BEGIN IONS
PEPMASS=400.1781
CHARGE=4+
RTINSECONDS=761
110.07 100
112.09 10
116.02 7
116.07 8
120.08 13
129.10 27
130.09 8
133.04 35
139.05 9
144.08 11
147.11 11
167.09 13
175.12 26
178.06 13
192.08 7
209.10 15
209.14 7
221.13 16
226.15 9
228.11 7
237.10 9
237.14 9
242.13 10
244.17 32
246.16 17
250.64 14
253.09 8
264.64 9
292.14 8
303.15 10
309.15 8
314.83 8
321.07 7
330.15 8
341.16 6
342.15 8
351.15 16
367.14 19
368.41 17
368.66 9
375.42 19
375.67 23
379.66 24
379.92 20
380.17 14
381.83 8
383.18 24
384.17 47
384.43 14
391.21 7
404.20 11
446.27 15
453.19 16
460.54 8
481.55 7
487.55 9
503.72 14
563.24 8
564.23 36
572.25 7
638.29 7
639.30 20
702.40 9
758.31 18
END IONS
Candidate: M(ox)AHVHTFGHC(cam)C(cam)PK
Certainty: 85%
Next best: MAH(ox)VHTFGHC(cam)C(cam)PK - 10%
The fragments leave the site open.
Molecular formula: C67H100N22O18S3; Calculated mass: 1596.6748 Da; Precursor error: +5.3 ppm; Share of listed intensity explained: 44%; Bond coverage: 10 of 12; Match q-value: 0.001; From protein: Adenylosuccinate lyase (ADSL, P30566); Location: 89-101; Species: Homo sapiens; Residues the ladder does not order: M1-A2, H3-V4
Assigned peaks, taking the likeliest candidate: imm(H) = 110.07; imm(F) = 120.08; y(1)-H2O = 129.10; y(1)-NH3 = 130.09; imm(C(cam)) = 133.04; y(1) = 147.11; y(2)-H2O = 226.15; b(4)++ = 228.11; y(2) = 244.17; b(3)-CH4SO = 292.14; y(5)++ = 351.15; y(6)++ = 379.66; y(9)+++ = 381.83; b(4)-CH4SO = 391.21; y(3) = 404.20; y(7)++ = 453.19; y(11)+++ = 460.54; y(8)++ = 503.72; y(9)-H2O++ = 563.24; y(4) = 564.23; y(9)++ = 572.25; y(6) = 758.31

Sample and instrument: This one is from Homo sapiens. Proteins were proteolysed with trypsin. MS/MS on Q Exactive, fragmentation by HCD.